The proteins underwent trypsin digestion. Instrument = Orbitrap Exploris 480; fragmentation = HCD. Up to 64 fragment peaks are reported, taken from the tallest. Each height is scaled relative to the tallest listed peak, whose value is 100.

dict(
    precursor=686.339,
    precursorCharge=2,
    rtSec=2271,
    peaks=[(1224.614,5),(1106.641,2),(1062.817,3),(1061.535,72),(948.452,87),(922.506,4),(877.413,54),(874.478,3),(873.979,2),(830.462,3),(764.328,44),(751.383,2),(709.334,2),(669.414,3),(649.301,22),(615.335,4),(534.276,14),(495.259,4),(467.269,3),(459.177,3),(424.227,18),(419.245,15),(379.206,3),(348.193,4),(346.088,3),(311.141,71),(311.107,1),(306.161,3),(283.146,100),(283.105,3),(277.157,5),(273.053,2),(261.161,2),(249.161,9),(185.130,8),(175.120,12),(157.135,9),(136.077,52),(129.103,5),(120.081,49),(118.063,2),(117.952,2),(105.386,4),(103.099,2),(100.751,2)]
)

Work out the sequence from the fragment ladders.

The neutral mass of the precursor (m/z 686.339, 2+) is 1370.663 Da.

y series, read from the C-terminus, starting from water plus a proton (19.018):
y1 175.120: +156.102 = R
y2 306.161: +131.041 = M
y3 419.245: +113.084 = L/I
y4 534.276: +115.031 = D
y5 649.301: +115.025 = D
y6 764.328: +115.027 = D
y7 877.413: +113.085 = L/I
y8 948.452: +71.039 = A
y9 1061.535: +113.083 = L/I
The last y ion falls 310.14 short of MH+, which corresponds to a gap that may be F + Y (this step gives no order)

b series, reading in from the N-terminus, initial value a proton (1.007):
b2 311.141: +310.134 = a gap that may be F + Y (this step gives no order)
b3 424.227: +113.086 = L/I
b4 495.259: +71.032 = A

Reading, N- to C-terminus: (310.134 Da)LALDDDLMR (unresolved stretches are given as masses). Leu and Ile weigh the same, so both are written L.

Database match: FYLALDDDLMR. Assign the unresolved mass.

FY weighs 310.132, for the gap of 310.134.
The whole peptide comes to 1370.654 Da, against 1370.663 measured.

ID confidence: near certain, 99%
Peak annotations:
imm. F 120.081
imm. Y 136.077
internal-LA-CO 157.135
y(1) 175.120
internal-LA 185.130
internal-YL-CO 249.161
internal-YL 277.157
a(2) 283.146
y(2) 306.161
b(2) 311.141
internal-DDD 346.088
internal-YLA 348.193
y(3) 419.245
b(3) 424.227
internal-LDDD 459.177
a(4) 467.269
b(4) 495.259
y(4) 534.276
y(5) 649.301
y(6) 764.328
y(7) 877.413
y(8) 948.452
y(9) 1061.535